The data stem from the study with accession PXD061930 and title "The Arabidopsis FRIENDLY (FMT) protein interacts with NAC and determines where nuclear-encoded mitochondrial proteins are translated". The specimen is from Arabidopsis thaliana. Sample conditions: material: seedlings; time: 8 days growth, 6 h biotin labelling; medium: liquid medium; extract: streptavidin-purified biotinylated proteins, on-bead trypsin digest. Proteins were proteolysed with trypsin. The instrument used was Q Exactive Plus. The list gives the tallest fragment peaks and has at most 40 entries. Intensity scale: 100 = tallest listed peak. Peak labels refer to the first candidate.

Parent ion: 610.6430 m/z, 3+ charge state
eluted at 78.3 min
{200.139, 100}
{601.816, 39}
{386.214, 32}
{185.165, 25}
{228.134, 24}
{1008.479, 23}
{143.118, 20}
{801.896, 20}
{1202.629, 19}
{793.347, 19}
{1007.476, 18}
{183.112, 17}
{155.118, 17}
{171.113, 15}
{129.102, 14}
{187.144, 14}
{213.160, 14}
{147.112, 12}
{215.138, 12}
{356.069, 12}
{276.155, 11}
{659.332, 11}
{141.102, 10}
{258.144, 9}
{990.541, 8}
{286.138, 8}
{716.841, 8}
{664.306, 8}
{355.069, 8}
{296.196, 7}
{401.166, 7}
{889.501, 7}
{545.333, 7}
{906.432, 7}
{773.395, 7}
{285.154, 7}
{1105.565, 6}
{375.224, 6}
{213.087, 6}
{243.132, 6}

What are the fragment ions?
147.112 [y_1 +K] | 276.155 [y_2 +E] | 375.224 [y_3 +V] | 545.333 [y_5 +GL] | 889.501 [y_8 +SEK] | 990.541 [y_9 +T] | 1105.565 [y_10 +D] | 1202.629 [y_11 +P] | 601.816 [y_11^2] | 659.332 [y_12^2 +D] | 716.841 [y_13^2 +D] | 773.395 [y_14^2 +L] | 801.896 [y_15^2 +G] | 228.134 [b_2 +NI] | 285.154 [b_3 +G] | 129.102 [y_1-H2O] | 258.144 [y_2-H2O] | 200.139 [a_2] | 143.118 [IG-CO internal] | 171.113 [IG internal] | 185.165 [LV-CO internal] | 213.087 [DP internal] | 213.160 [LV internal] | 286.138 [GLD internal] | 401.166 [GLDD internal]

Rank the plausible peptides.
NIGLDDPDTSEKGLVEK - 0.99

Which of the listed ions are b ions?
b2 and b3.